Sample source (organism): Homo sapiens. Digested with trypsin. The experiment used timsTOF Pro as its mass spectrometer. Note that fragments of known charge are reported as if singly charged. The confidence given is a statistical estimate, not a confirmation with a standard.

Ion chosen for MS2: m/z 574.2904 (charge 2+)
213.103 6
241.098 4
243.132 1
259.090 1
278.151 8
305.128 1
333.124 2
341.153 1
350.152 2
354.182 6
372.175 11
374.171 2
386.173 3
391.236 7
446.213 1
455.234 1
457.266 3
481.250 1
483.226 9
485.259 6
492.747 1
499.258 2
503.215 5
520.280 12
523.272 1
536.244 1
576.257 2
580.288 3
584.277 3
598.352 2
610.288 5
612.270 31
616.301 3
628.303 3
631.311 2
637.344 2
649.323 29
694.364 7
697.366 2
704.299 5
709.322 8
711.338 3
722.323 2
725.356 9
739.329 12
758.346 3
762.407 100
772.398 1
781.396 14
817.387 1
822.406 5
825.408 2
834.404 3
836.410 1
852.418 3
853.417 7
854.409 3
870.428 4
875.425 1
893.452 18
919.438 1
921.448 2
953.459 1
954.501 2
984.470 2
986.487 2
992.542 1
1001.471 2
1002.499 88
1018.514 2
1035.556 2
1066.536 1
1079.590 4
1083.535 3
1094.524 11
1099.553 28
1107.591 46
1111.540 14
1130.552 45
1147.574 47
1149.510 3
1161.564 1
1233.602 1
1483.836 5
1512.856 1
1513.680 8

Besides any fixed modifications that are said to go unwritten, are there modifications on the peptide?
No modifications to list.

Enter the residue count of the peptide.
9 residues in total.

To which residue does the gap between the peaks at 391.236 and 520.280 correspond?
Here the gap is 129.044, a match for glutamate (E) with its residue mass of 129.043.

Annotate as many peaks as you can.
y2 = 278.15 | y3 = 391.24 | y4 = 520.28 | y5 = 649.32 | y6 = 762.41 | b3 = 386.17 | b4 = 499.26 | b5 = 628.30 | b7 = 870.43 | b8 = 1001.47 | y5-H2O = 631.31 | b4-H2O = 481.25 | b5-H2O = 610.29 | b6-H2O = 739.33 | b7-H2O = 852.42 | b7-NH3 = 853.42 | p = 1147.57 | int(IEE) = 372.18 | int(EIM) = 374.17 | int(IEEI) = 485.26 | int(EEIM) = 503.22

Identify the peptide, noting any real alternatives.
NRDIEEIMK
Confidence: very high, 99%
Other candidates: none close

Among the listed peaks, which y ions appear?
y2, y3, y4, y5 and y6.

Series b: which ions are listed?
b3, b4, b5, b7 and b8.

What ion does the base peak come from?
The annotation at m/z 762.407 is y6, which stands for the last 6 residues (IEEIMK), charge 1+.